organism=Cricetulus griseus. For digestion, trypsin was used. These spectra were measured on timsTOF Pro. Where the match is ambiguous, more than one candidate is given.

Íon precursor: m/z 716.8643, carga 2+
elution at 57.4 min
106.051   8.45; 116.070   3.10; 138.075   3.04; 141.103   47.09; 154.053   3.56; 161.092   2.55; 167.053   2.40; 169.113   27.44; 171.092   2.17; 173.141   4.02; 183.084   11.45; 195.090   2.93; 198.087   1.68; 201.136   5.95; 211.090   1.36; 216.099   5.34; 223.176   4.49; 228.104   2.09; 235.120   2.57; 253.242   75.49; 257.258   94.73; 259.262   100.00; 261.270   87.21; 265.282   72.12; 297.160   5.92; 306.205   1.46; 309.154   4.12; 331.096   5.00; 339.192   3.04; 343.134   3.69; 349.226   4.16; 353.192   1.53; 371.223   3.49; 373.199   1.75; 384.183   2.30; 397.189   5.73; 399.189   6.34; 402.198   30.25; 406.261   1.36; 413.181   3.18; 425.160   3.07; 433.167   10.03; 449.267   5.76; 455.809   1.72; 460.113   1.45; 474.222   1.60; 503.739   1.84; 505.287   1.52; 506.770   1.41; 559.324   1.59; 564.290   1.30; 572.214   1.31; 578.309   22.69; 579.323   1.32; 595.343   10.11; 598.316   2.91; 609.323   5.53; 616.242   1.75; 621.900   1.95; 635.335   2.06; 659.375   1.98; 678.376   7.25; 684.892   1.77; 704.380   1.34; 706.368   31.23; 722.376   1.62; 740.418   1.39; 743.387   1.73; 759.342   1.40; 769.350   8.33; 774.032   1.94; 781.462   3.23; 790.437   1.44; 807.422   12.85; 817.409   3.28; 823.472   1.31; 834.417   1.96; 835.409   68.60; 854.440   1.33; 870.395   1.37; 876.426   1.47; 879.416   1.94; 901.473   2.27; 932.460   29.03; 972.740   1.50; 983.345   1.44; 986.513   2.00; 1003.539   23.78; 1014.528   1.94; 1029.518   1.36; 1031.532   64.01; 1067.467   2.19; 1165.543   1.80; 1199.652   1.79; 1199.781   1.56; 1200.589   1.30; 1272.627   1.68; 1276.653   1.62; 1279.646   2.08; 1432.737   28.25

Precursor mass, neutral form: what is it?
Neutral mass = 2 × (m/z − 1.00728) = 1431.714 Da.

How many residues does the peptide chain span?
Residue count: 11.

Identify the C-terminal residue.
Serine, symbol S.

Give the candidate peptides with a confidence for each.
[TMTpro]-GSEQEPVPAQS [99%]

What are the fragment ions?
b5 = 835.409 | b7 = 1031.532 | b4 = 706.368 | y4 = 402.198 | b6 = 932.460 | a7 = 1003.539 | b3 = 578.309 | y1 = 106.051 | a4 = 678.376 | b2 = 449.267 | y2-18 = 216.099 | y6 = 598.316 | y4-18 = 384.183

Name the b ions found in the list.
b2, b3, b4, b5, b6 and b7.